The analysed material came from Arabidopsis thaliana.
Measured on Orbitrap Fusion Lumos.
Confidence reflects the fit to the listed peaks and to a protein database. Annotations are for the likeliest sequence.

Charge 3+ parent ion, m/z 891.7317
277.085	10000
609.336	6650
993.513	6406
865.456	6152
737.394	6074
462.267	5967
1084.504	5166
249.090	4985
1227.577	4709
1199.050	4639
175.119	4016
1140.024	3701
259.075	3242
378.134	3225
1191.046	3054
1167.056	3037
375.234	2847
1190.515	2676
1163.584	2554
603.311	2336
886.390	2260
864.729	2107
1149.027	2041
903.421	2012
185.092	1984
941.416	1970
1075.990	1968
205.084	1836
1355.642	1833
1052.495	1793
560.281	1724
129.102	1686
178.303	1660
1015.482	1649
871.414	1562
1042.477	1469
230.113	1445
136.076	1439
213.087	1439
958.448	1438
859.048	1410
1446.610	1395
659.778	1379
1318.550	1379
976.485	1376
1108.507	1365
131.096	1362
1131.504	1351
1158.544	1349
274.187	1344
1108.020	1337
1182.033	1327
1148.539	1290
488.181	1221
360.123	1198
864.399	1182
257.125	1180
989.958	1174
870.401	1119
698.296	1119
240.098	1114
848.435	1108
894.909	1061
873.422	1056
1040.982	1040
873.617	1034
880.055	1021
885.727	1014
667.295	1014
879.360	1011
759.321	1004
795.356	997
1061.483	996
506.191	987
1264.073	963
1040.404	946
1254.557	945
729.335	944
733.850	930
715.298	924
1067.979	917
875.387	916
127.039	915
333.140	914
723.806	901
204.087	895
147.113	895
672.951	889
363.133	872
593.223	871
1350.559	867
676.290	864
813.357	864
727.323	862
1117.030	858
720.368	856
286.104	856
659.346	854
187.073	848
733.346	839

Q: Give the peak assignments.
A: 175.12 y1 | 274.19 y2 | 375.23 y3 | 462.27 y4 | 609.34 y5 | 737.39 y6 | 865.46 y7 | 993.51 y8 | 1227.58 y10 | 1355.64 y11 | 903.42 y15 2+ | 1040.98 y17 2+ | 1084.50 y18 2+ | 1148.54 y19 2+ | 1199.05 y20 2+ | 277.09 b2 | 378.13 b3 | 506.19 b4 | 593.22 b5 | 1318.55 b11 | 659.78 b11 2+ | 1446.61 b12 | 723.81 b12 2+ | 720.37 y6-NH3 | 848.44 y7-NH3 | 976.49 y8-NH3 | 1163.58 y10-CH4SO | 733.35 y12-H2O 2+ | 871.41 y15-CH4SO 2+ | 894.91 y15-NH3 2+ | 958.45 y16-H2O 2+ | 1052.50 y18-CH4SO 2+ | 1075.99 y18-NH3 2+ | 1140.02 y19-NH3 2+ | 1167.06 y20-CH4SO 2+ | 1254.56 y21-H2O 2+ | 213.09 b2-CH4SO | 259.08 b2-H2O | 360.12 b3-H2O | 488.18 b4-H2O | 676.29 b6-CH4SO | 941.42 b8-CH4SO | 715.30 b12-NH3 2+ | 249.09 a2 | 870.40 prec-CH4SO 3+ | 885.73 prec-H2O 3+ | 230.11 int(TQ) | 257.13 int(QQ) | 363.13 int(QSM(ox)) | 733.85 y12-H2O 2+ isotope | 1149.03 y19 2+ isotope

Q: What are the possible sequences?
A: M(ox)ETQSFQHGQQQSM(ox)QQQFSTVR (confidence 0.99)

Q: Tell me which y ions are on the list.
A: y1, y2, y3, y4, y5, y6, y7, y8, y10, y11, y15, y17, y18, y19 and y20.